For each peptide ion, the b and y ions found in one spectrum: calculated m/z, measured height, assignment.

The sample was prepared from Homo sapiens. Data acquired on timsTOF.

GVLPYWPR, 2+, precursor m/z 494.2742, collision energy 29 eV
458.251	29	y3
621.314	24	y4
716.377	7	b6
718.367	100	y5
831.451	18	y6

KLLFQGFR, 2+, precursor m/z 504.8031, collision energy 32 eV
502.339	30	b4
507.267	56	y4
654.336	47	y5
767.420	100	y6
880.504	26	y7

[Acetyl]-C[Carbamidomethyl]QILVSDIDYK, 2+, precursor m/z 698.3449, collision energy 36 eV
310.176	100	y2
425.203	74	y3
538.287	51	y4
839.415	49	y7
858.403	62	b7
1065.583	74	y9
1193.641	73	y10

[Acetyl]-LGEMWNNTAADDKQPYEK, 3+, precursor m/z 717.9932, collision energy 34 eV
276.155	24	y2
439.219	78	y3
454.230	9	y7²⁺
511.743	60	y8²⁺
536.271	100	y4
582.780	73	y10²⁺
633.304	56	y11²⁺
659.286	38	b5
664.330	58	y5
690.326	65	y12²⁺
792.425	28	y6
808.854	81	b14²⁺
840.387	68	y14²⁺
857.380	50	b15²⁺
905.907	60	y15²⁺
907.452	35	y7
970.428	44	y16²⁺
1022.479	46	y8
1093.516	46	y9
1164.553	50	y10
1265.601	36	y11

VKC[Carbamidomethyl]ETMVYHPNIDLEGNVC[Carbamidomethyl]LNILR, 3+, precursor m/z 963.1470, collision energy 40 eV
388.201	50	b3
618.292	71	b5
708.369	100	y12²⁺
788.445	56	y6
848.400	78	b7
850.910	31	b14²⁺
870.459	76	y15²⁺
1001.556	71	y8
1011.464	87	b8
1020.520	54	y17²⁺
1050.498	29	b18²⁺
1058.578	47	y9
1148.523	26	b9
1186.099	44	y20²⁺
1187.620	11	y10
1300.704	41	y11
1330.635	73	y22²⁺
1415.731	52	y12

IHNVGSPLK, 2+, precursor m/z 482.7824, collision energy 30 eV
251.150	16	b2
260.197	11	y2
357.250	30	y3
365.193	28	b3
444.282	12	y4
464.262	14	b4
501.303	41	y5
521.283	14	b5
600.372	25	y6
608.315	17	b6
705.368	15	b7
714.414	100	y7
818.452	9	b8
851.473	33	y8

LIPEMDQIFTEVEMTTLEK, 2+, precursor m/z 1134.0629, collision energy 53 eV
276.155	100	y2
453.271	45	b4
490.287	32	y4
584.311	65	b5
591.335	43	y5
722.375	34	y6
827.397	57	b7
851.418	8	y7
940.481	43	b8
950.486	34	y8
1079.529	51	y9
1180.577	8	y10
1327.645	29	y11
1416.708	7	b12
1440.729	7	y12
1568.788	25	y13

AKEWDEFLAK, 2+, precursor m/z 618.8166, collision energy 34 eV
329.182	94	b3
331.234	41	y3
630.288	67	b5
722.372	52	y6
906.399	40	b7
908.451	16	y7
1037.494	6	y8
1165.589	100	y9